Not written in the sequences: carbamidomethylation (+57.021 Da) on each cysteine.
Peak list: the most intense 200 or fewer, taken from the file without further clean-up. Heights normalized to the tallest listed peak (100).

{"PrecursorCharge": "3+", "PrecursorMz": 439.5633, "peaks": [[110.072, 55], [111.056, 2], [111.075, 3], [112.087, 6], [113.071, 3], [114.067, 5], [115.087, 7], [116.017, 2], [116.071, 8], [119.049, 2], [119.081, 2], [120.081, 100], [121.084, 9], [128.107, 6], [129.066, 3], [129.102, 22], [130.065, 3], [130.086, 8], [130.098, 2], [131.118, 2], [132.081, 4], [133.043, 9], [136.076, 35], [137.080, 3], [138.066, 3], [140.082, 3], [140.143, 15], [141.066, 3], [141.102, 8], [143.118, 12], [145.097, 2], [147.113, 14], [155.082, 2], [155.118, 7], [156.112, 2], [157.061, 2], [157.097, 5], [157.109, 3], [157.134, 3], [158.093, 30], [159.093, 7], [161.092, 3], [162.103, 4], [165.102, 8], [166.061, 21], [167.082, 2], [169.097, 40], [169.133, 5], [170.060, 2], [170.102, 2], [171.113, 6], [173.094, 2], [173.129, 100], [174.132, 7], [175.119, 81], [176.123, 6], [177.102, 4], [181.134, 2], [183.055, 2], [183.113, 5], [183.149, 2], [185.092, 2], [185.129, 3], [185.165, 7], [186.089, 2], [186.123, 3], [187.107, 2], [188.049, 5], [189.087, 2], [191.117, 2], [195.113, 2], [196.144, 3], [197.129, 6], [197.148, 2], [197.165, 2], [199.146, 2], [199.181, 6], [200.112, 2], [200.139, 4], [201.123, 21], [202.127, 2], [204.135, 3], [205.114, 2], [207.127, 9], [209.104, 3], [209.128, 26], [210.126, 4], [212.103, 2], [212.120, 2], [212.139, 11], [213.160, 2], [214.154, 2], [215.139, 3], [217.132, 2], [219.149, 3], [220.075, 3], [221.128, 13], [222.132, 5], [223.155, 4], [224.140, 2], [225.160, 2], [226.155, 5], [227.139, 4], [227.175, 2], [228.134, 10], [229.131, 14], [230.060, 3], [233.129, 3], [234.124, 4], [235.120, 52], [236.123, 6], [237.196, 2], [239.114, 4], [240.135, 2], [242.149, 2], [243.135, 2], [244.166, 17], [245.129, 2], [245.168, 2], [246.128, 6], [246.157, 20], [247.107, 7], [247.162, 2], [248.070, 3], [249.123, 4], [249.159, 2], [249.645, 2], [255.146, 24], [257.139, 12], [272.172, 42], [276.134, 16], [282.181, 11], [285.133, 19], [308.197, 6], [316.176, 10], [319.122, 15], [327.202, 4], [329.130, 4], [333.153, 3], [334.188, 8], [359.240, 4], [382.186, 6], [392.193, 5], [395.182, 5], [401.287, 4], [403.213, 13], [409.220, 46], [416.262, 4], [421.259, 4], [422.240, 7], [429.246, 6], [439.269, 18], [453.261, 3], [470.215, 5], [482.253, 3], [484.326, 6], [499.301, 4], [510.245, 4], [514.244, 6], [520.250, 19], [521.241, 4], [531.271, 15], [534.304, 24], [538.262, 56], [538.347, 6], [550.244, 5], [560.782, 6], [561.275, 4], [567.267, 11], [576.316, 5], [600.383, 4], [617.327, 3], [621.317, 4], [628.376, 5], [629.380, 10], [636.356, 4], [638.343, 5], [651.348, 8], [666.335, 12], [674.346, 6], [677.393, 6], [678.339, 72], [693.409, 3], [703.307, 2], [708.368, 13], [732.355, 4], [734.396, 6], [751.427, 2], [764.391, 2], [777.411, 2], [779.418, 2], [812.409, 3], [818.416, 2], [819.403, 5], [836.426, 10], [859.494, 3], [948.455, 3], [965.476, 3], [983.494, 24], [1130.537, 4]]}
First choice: VPHFQGLEYAR
Probability: 0.99
PTMs: none
Molecular formula: C61H89N17O16
Monoisotopic mass: 1315.6673 Da
Mass error: +0.6 ppm
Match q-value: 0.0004
Residues the ladder does not order: V1-P2
Assignments:
120.081 → Imm-F
175.119 → y1
538.262 → y4
110.072 → Imm-H
409.220 → y3
136.076 → Imm-Y
158.093 → y1-NH3
983.494 → y8
246.157 → y2
520.250 → y4-H2O
229.131 → y2-NH3
708.368 → y6
666.335 → b6
567.267 → int. PHFQG
316.176 → b3-H2O
836.426 → y7
121.084 → Imm-F M+1
651.348 → y5
334.188 → b3
382.186 → int. PHF
176.123 → y1 M+1
197.129 → b2
560.782 → y9++
112.087 → Imm-R-NH3
169.133 → a2
470.215 → int. HFQG
392.193 → y3-NH3
819.403 → y7-NH3
638.343 → a6
521.241 → y4-NH3
510.245 → int. PHFQ
965.476 → y8-H2O
157.109 → y1-H2O
137.080 → Imm-Y M+1
111.075 → Imm-H M+1
205.114 → y3++
247.162 → y2 M+1
818.416 → y7-H2O
779.418 → b7
751.427 → a7

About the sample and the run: Species in the dataset: Spodoptera frugiperda and Trichoplusia ni. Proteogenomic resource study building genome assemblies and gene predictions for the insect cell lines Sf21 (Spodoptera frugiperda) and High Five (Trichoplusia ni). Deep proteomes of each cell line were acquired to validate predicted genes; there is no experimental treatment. Recorded for this sample: strain: Sf21; material: cells; extract: tryptic peptides, high pH reversed-phase prefractionated; method: MaxQuant Andromeda peak list, HCD FTMS. The digest was prepared with trypsin. These are deconvoluted peaks, so an ion of higher charge, the precursor included, can appear at its 1+ m/z.